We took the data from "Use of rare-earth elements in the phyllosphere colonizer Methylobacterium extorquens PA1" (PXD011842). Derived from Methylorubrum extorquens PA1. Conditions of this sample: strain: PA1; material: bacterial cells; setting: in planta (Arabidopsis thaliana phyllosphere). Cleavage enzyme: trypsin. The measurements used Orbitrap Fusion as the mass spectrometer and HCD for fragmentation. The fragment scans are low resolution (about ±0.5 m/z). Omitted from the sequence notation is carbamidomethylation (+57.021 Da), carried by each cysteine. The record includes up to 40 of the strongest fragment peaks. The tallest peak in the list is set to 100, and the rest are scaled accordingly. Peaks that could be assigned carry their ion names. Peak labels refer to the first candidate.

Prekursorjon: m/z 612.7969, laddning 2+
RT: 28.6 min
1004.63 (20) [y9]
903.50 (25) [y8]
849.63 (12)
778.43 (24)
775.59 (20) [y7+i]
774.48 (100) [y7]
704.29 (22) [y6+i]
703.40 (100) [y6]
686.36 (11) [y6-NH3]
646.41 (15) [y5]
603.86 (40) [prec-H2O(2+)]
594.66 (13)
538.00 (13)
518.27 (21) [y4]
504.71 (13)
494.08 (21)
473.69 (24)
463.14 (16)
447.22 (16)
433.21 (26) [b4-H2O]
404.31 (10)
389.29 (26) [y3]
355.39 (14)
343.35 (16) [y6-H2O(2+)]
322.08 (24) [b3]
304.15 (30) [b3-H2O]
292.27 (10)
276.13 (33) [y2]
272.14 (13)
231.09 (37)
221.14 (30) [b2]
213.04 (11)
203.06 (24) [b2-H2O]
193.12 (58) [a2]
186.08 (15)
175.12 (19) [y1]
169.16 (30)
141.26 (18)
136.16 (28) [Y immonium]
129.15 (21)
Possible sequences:
  GYTEAGQEITR, probability 99%
PTMs: none
Theoretical neutral mass: 1223.5782 Da
Error: +0.8 ppm
Backbone bonds with an ion: 9 of 10
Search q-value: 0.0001
Taxon: Methylorubrum extorquens